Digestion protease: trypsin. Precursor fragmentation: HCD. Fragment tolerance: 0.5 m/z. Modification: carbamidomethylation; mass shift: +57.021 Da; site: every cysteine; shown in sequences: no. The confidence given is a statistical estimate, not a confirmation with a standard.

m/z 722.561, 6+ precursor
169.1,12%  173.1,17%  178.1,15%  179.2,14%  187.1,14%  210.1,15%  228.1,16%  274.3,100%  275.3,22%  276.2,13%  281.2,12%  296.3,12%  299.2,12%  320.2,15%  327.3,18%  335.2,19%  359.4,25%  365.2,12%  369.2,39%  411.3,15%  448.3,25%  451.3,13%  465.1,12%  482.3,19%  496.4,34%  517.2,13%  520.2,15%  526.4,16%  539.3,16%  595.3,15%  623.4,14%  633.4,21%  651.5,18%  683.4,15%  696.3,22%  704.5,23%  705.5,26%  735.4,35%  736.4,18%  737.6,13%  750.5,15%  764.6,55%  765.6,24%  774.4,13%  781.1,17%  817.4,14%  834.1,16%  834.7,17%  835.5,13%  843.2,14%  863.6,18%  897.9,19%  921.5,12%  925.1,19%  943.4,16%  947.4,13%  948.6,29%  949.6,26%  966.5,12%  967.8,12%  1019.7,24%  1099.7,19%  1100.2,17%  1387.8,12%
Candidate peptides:
- LLSHSLLVTLACHLPNDFTPAVHASLDKFLANVSTVLTSK	90%
Mods: only the fixed ones
Share of listed intensity explained: 38%
Bond coverage: 13 of 39
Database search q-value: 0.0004
Order taken from the database: L1-H4, S5-L6, T9-T19, P20-D27, K28-L30, S34-T35, T38-K40
Fragment annotation: 335.2 y3; 448.3 y4; 274.3 y5²⁺; 735.4 y7; 834.7 y8; 948.6 y9; 1019.7 y10; 704.5 y13²⁺; 1099.7 y21²⁺; 451.3 b4; 651.5 b6; 764.6 b7; 863.6 b8; 296.3 b3-H2O; 633.4 b6-H2O; 736.4 y7 M+1; 765.6 b7 M+1